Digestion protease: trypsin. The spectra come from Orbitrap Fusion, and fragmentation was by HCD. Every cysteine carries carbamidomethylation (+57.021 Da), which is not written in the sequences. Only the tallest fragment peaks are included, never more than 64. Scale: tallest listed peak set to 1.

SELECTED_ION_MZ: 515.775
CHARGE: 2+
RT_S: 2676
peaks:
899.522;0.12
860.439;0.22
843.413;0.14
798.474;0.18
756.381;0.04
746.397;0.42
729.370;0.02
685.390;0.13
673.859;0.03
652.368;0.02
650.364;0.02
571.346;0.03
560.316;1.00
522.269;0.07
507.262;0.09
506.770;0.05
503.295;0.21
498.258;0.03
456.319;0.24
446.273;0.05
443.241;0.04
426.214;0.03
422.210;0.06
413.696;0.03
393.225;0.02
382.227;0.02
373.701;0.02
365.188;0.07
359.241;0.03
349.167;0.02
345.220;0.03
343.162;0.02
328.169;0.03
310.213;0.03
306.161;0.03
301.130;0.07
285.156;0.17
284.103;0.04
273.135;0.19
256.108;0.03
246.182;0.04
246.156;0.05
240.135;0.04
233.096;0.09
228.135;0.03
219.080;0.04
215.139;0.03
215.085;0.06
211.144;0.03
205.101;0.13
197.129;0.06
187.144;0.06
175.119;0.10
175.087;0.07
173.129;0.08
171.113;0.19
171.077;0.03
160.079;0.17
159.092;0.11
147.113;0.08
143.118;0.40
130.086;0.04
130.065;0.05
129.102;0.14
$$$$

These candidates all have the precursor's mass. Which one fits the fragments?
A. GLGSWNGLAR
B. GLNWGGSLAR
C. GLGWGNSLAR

B fits best.

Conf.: 99%
Peaks accounted for:
- a2, 143.118
- imm(W), 159.092
- b2, 171.113
- y1, 175.119
- int LN, 228.135
- y2, 246.156
- int NW-CO, 273.135
- b3, 285.156
- int NW, 301.130
- y3, 359.241
- y7-NH3++, 365.188
- y7++, 373.701
- y8-NH3++, 422.210
- y4, 446.273
- y5, 503.295
- prec-H2O++, 506.770
- prec-NH3++, 507.262
- y6, 560.316
- y7-NH3, 729.370
- y7, 746.397
- y8-NH3, 843.413
- y8, 860.439